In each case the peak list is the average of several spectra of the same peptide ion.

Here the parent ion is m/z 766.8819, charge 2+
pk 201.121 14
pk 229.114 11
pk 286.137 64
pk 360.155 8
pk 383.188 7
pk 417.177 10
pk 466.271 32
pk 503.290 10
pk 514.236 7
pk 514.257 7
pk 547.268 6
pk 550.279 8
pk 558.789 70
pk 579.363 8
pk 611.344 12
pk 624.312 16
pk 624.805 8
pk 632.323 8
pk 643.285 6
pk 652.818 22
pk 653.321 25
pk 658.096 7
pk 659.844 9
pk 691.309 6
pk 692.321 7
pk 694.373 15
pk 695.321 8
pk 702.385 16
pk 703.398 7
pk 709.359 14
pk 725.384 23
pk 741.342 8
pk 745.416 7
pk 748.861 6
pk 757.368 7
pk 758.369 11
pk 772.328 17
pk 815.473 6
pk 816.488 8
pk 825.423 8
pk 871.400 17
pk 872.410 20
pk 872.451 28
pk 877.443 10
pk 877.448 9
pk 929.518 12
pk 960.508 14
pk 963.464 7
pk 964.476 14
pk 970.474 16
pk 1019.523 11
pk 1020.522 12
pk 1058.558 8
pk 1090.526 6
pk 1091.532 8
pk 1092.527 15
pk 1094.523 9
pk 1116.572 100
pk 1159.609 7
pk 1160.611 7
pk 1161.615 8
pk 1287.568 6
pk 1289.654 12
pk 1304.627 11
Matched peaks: a2 = 201.121; b2 = 229.114; b3 = 286.137; b4 = 417.177; y9-NH3++ = 550.279; y9++ = 558.789; y5 = 611.344; y10++ = 624.312; y10++ iso1 = 624.805; b6-H2O = 643.285; y11++ = 652.818; y11++ iso1 = 653.321; y12++ = 709.359; y6 = 725.384; precursor-NH3++ = 758.369; int PFFNHE = 772.328; y7 = 872.451; y8 = 1019.523; y8 iso1 = 1020.522; y9 = 1116.572; b11 = 1287.568; y11 = 1304.627
Best candidate: DLGMPFFNHEVVK, confident, 99%
Modifications: none
Chemical formula: C71H105N17O19S
Cleavages seen: 9 of 12
Order not shown by the fragments: H9-V11, V12-K13

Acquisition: Organism of origin: Zea mays. Fragmentation method: CID.